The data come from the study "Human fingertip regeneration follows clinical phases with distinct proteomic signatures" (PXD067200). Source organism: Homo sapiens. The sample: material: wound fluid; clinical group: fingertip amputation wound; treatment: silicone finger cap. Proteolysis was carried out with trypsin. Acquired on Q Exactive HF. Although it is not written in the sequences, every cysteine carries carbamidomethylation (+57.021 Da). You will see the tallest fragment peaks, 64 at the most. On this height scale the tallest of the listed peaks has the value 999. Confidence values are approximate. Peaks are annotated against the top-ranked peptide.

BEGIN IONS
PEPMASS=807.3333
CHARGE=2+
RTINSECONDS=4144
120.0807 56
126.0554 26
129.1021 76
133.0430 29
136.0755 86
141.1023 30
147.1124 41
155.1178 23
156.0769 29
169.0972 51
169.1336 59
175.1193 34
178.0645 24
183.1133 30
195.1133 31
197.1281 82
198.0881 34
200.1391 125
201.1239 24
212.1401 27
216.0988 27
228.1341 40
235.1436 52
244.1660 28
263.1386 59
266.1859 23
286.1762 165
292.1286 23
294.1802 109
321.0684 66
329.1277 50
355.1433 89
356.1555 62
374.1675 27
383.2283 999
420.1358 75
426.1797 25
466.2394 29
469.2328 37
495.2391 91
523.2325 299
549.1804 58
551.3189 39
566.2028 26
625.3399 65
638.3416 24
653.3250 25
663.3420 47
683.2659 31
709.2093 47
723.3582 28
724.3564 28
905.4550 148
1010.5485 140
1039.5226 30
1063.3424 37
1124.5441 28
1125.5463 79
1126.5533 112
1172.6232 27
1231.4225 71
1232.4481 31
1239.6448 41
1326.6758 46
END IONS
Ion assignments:
ion	m/z
y_3 +PVA	286.1762
y_4 +P	383.2283
y_6 +PA	551.3189
y_9 +PPC	905.4550
b_2 +CC	321.0684
b_3 +V	420.1358
b_4 +E	549.1804
b_5 +C	709.2093
b_8 +PPC	1063.3424
a_1	133.0430
internal-PPV	294.1802
internal-CPA	329.1277
internal-CPP	355.1433
internal-PCPA	426.1797
internal-PPCPA	523.2325
Possible identities: {"CCVECPPCPAPPVA": "high, 99%"}
Modifications: only the fixed ones
Elemental formula: C66H104N18O21S4
Calculated monoisotopic mass: 1612.6506 Da
Bonds covered: 7 of 13
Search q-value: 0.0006
Source protein: Immunoglobulin heavy constant gamma 2 (IGHG2, P01859)
Taxon: Homo sapiens
Precursor neutral mass: 1612.652 Da